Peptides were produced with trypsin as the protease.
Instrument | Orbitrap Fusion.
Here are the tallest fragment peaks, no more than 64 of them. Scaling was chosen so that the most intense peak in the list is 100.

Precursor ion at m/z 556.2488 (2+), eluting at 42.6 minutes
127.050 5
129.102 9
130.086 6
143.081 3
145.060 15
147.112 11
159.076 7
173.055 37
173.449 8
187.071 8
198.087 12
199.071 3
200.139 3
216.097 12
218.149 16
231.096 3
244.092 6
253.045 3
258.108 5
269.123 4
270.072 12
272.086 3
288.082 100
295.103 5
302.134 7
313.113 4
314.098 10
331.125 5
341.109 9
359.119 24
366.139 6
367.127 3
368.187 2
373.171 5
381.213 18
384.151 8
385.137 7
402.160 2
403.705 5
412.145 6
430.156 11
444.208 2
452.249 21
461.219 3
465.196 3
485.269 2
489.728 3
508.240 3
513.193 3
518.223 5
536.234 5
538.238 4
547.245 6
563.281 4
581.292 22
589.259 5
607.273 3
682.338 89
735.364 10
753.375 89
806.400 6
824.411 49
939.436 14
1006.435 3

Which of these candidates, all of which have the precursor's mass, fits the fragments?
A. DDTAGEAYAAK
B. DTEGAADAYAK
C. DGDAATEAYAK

Best fit: C
Count of matched b and y ions: 3 for A, 4 for B and 13 for C.

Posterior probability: 99%
Identified fragments:
288.082	b3
682.338	y6
753.375	y7
824.411	y8
173.055	b2
359.119	b4
581.292	y5
452.249	y4
381.213	y3
218.149	y2
145.060	a2
939.436	y9
270.072	b3-H2O
147.112	y1
430.156	b5
735.364	y7-H2O
129.102	y1-H2O
341.109	b4-H2O
187.071	internal-DA
302.134	internal-ATE
159.076	internal-DA-CO
244.092	internal-GDA
412.145	b5-H2O
547.245	precursor-H2O(2+)
806.400	y8-H2O
130.086	y1-NH3
331.125	a4
373.171	internal-AATE
403.705	y8-H2O(2+)
258.108	internal-DAA
563.281	y5-H2O
461.219	y9-H2O(2+)
465.196	internal-TEAY
513.193	b6-H2O
231.096	internal-TE
489.728	y10-H2O(2+)
143.081	internal-AA
200.139	y2-H2O
402.160	a5
368.187	y7-H2O(2+)